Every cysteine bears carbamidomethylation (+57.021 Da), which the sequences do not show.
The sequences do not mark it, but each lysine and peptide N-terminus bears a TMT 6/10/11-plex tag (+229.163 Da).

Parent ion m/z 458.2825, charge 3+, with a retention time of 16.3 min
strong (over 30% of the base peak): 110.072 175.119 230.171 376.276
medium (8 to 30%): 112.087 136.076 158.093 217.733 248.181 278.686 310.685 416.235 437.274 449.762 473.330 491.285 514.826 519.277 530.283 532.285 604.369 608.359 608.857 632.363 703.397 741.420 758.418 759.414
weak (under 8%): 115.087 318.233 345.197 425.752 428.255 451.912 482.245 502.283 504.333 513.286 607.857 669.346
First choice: DQGLTRPK
Confidence in the match: 90%
PTMs: only the fixed ones | Formula: C54[13C]8H107N15[15N]2O17 | Theoretical neutral mass: 1371.8240 Da | Precursor error: +1.2 ppm | Matched intensity: 22% | Cleavages seen: 4 of 7 | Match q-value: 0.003 | Protein match: U3 small nucleolar RNA-associated protein 25 homolog (Utp25, Q5M9G7) | Protein positions: 354-361 | Taxon: Rattus norvegicus | Neutral mass: 1371.826 Da | Order not shown by the fragments: Q2-G3, L4-R6
Labelled peaks: 230.17 [intact tag]; 376.28 [y1+]; 473.33 [y2+]; 530.28 [b3+]; 112.09 [immonium R-NH3]; 514.83 [y7++]; 345.20 [b1+]; 502.28 [a3+]

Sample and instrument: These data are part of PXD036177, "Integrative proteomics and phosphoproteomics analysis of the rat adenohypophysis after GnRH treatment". This one is from Rattus norvegicus. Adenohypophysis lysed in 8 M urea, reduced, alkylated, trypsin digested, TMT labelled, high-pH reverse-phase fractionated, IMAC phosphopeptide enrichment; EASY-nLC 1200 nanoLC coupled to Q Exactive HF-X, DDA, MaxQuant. Sample details: material: adenohypophysis; multiplexed conditions: negative control and GnRH (gonadorelin) treated. The protein sample was treated with trypsin for digestion. Fragmentation method: HCD.